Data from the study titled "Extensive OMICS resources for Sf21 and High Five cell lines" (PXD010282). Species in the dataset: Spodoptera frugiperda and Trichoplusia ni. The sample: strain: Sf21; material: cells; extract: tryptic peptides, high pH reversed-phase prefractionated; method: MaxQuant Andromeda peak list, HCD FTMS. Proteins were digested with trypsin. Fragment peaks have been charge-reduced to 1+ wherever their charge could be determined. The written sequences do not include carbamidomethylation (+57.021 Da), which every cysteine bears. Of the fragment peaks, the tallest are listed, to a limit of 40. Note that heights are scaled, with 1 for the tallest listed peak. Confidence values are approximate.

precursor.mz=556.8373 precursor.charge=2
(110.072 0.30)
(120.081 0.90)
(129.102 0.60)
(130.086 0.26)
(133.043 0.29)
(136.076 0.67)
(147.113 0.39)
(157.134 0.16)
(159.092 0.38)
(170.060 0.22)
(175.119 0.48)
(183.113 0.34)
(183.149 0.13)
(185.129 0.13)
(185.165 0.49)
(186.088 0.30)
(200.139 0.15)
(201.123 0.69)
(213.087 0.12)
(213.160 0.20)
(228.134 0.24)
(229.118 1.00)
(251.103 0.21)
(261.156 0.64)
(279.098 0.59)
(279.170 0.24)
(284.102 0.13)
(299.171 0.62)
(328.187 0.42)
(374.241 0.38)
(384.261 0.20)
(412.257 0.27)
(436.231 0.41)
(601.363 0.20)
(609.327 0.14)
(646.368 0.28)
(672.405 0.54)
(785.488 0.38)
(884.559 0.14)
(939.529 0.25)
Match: LDVLANIINK
How sure: very high, 99%
Formula: C50H89N13O15 | Explained intensity: 46% | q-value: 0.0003 | Measured neutral mass: 1111.660 Da | Order not shown by the fragments: L1-D2, N6-I7
Identified fragments:
(110.072 0.30) <n/a>
(120.081 0.90) <n/a>
(129.102 0.60) <y1-H2O>
(130.086 0.26) <y1-NH3>
(133.043 0.29) <n/a>
(136.076 0.67) <n/a>
(147.113 0.39) <y1>
(157.134 0.16) <n/a>
(159.092 0.38) <n/a>
(170.060 0.22) <n/a>
(175.119 0.48) <n/a>
(183.113 0.34) <n/a>
(183.149 0.13) <n/a>
(185.129 0.13) <n/a>
(185.165 0.49) <n/a>
(186.088 0.30) <n/a>
(200.139 0.15) <n/a>
(201.123 0.69) <a2>
(213.087 0.12) <n/a>
(213.160 0.20) <n/a>
(228.134 0.24) <n/a>
(229.118 1.00) <b2>
(251.103 0.21) <n/a>
(261.156 0.64) <y2>
(279.098 0.59) <n/a>
(279.170 0.24) <n/a>
(284.102 0.13) <n/a>
(299.171 0.62) <int(LAN)>
(328.187 0.42) <b3>
(374.241 0.38) <y3>
(384.261 0.20) <n/a>
(412.257 0.27) <int(LANI)>
(436.231 0.41) <n/a>
(601.363 0.20) <y5>
(609.327 0.14) <b6-NH3>
(646.368 0.28) <n/a>
(672.405 0.54) <y6>
(785.488 0.38) <y7>
(884.559 0.14) <y8>
(939.529 0.25) <n/a>